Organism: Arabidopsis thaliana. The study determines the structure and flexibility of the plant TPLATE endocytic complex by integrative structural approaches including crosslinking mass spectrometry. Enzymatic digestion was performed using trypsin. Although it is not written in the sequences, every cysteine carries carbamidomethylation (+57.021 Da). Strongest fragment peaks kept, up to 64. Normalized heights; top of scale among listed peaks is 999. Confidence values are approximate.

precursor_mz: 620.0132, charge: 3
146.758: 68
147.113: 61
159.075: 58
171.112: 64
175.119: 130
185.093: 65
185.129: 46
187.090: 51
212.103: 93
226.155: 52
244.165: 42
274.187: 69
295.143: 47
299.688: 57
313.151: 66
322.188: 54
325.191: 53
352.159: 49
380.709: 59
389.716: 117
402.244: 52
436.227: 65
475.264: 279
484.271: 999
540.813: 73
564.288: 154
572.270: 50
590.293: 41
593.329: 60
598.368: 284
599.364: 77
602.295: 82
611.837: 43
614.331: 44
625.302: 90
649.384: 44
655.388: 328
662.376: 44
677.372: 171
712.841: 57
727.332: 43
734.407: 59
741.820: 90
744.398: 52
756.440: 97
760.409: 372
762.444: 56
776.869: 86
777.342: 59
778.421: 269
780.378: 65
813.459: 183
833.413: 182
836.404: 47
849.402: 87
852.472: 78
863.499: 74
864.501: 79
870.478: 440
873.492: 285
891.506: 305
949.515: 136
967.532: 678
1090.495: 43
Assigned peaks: 175.119: y1 +R, 274.187: y2 +V, 402.244: y3 +Q, 598.368: y5 +PV, 299.688: y5^2+, 655.388: y6 +G, 756.440: y7 +T, 813.459: y8 +G, 870.478: y9 +G, 967.532: y10 +P, 484.271: y10^2+, 540.813: y11^2+ +L, 185.129: b2 +AL, 322.188: b3 +H, 436.227: b4 +N, 564.288: b5 +Q, 677.372: b6 +I, 778.421: b7 +T, 389.716: b7^2+, 891.506: b8 +L, 852.472: y9-H2O, 949.515: y10-H2O, 475.264: y10-H2O^2+, 760.409: b7-H2O, 380.709: b7-H2O^2+, 873.492: b8-H2O, 593.329: b12-H2O^2+, 159.075: int GT, 212.103: int PGG, 313.151: int PGGT
Candidate peptides: {"ALHNQITLPGGTGPVQVR": "secure, 99%"}
Elemental formula: C81H136N26O24
Error: -2.3 ppm
Share of listed intensity explained: 74%
Backbone bonds with an ion: 15 of 17
Measured neutral mass: 1857.018 Da